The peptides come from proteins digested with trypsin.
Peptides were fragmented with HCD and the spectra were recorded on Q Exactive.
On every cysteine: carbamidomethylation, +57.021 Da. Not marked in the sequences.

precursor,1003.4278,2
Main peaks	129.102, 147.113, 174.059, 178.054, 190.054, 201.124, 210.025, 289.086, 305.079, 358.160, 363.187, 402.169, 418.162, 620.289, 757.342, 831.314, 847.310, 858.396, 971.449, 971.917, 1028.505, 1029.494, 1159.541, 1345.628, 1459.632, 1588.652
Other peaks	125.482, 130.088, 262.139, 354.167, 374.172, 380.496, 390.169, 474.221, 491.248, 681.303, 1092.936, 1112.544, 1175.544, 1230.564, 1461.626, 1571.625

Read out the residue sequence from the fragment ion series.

The precursor is at m/z 1003.4278, its charge is 2+, and its neutral mass is 2004.841 Da.

y-ion ladder, read starting at the C-terminus, from H2O plus a proton (19.018):
y1 147.113: +128.095 = K
y2 262.139: +115.026 = D
y3 363.187: +101.048 = T
y4 491.248: +128.061 = Q
y5 620.289: +129.041 = E
y6 757.342: +137.053 = H
y7 858.396: +101.054 = T
y9 1028.505: +170.109 = a mass that would fit A + V, or G + L/I
y10 1159.541: +131.036 = M
y11 1230.564: +71.023 = A
y13 1459.632: +229.068 = a mass that would fit D + N
From the end of the y ladder to the whole peptide (MH+): 546.22 = a gap that this step does not resolve

b series read N-terminus first; origin at a proton (1.007):
b1 190.054: +189.047 = M(+15.99) with the terminal +42.01
b2 305.079: +115.025 = D
b3 418.162: +113.083 = L/I
b ion 847.310: +429.148 = a gap that this step does not resolve

The complement of y 1459.632 lies 129.06 from b 418.162: E

Partial sequence: (ac)-M(ox)DLE[229.068]AM[170.109]THEQTDK. Leu and Ile weigh the same, so both are written L.

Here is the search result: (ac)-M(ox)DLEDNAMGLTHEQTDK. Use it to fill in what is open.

- DN: calculated 229.070, observed 229.068
- GL: calculated 170.106, observed 170.109
Calculated mass 2004.840 Da; observed 2004.841 Da.

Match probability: 98%
Fragment assignments: 147.113: y1 | 262.139: y2 | 363.187: y3 | 491.248: y4 | 620.289: y5 | 757.342: y6 | 858.396: y7 | 1028.505: y9 | 1159.541: y10 | 1230.564: y11 | 1459.632: y13 | 190.054: b1 | 305.079: b2 | 418.162: b3 | 847.310: b7 | 129.102: y1-H2O | 130.088: y1-NH3 | 474.221: y4-NH3 | 354.167: b3-CH4SO | 390.169: a3 | 358.160: DLE internal